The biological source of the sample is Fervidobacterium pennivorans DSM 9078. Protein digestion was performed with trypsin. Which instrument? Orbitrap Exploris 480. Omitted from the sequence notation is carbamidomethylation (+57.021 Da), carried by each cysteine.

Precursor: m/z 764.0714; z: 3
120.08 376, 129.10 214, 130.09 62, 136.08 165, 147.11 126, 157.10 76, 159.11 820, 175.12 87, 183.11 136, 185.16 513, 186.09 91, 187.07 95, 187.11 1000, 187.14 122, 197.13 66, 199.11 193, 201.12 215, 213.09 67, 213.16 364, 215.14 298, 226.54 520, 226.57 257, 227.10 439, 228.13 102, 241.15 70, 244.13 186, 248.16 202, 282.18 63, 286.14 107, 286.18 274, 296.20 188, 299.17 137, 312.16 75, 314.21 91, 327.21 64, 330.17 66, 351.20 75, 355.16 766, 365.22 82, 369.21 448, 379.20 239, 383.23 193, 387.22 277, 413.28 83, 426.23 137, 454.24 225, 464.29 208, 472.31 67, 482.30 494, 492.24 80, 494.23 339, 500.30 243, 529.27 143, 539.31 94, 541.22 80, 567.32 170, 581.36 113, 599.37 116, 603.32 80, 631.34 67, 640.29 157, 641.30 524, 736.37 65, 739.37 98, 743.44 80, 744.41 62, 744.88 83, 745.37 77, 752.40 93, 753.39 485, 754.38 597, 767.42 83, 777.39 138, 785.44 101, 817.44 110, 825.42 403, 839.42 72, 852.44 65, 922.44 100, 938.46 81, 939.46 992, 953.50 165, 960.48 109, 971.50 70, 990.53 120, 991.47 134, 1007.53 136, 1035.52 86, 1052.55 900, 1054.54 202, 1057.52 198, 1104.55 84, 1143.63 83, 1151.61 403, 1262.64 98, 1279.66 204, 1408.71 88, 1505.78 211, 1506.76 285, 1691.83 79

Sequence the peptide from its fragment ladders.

From precursor m/z 764.0714 and charge 3+, the neutral mass comes to 2289.192 Da.

Starting from water plus a proton (19.018), the y series reads from the C-terminus:
y1 147.11: +128.09 = K
y2 248.16: +101.05 = T
y3 379.20: +131.04 = M
y4 494.23: +115.03 = D
y5 641.30: +147.07 = F
y6 754.38: +113.08 = L/I
y7 825.42: +71.04 = A
y8 939.46: +114.04 = N
y9 1052.55: +113.09 = L/I
y10 1151.61: +99.06 = V
y12 1408.71: +257.10 = possibly A + W, or C(+57.02) + P, or E + Q
y ion 1691.83: +283.12 = possibly P + W
From the final y ion to the whole peptide (MH+): 598.37 = an unassigned stretch

b ladder (N-terminus first), start = proton (1.007):
b2 187.11: +186.10 = possibly S + V
b3 286.18: +99.07 = V
b4 387.22: +101.04 = T
b5 500.30: +113.08 = L/I
b ion 785.44: +285.14 = possibly E + R, or V + W

From b 500.30, y 1691.83 and the neutral mass: 99.08 = V
From b 785.44, y 1691.83 and the neutral mass: 186.06 = possibly W, or A + D, or E + G
From b 785.44, y 1408.71 and the neutral mass: 97.06 = P

The steps fix {186.10}VTLV{186.06}P{257.10}VLNALFDMTK, where a mass stands for residues that they leave open. Any L could be I.

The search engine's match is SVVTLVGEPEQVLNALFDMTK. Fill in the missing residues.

186.10 Da is SV, whose residues add up to 186.100.
186.06 Da is GE, whose residues add up to 186.064.
257.10 Da is EQ, whose residues add up to 257.101.
Peptide mass: 2289.193 Da (calculated).

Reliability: 99%
Explained peaks: imm F (120.08), y1-H2O (129.10), y1-NH3 (130.09), y1 (147.11), internal-VG (157.10), a2 (159.11), internal-VT-H2O (183.11), internal-LV-CO (185.16), internal-NA (186.09), internal-GE (187.07), b2 (187.11), internal-TL-CO (187.14), internal-TL-H2O (197.13), internal-EP-CO (199.11), internal-VT (201.12), internal-LV (213.16), internal-TL (215.14), internal-EP (227.10), internal-QV (228.13), y2 (248.16), internal-VGE (286.14), b3 (286.18), internal-VTL-H2O (296.20), internal-LNA (299.17), internal-VTL (314.21), internal-PEQ (355.16), b4-H2O (369.21), y3 (379.20), b4 (387.22), internal-VVTL (413.28), a5 (472.31), b5-H2O (482.30), y4 (494.23), b5 (500.30), internal-PEQVL (567.32), b6-H2O (581.36), y11-H2O 2+ (631.34), y5 (641.30), y6-H2O (736.37), y13 2+ (753.39), y6 (754.38), b8-H2O (767.42), b8 (785.44), y7 (825.42), y8-NH3 (922.44), y8 (939.46), y9-NH3 (1035.52), y9 (1052.55), y10 (1151.61), y11-NH3 (1262.64), y12 (1408.71), y15 (1691.83)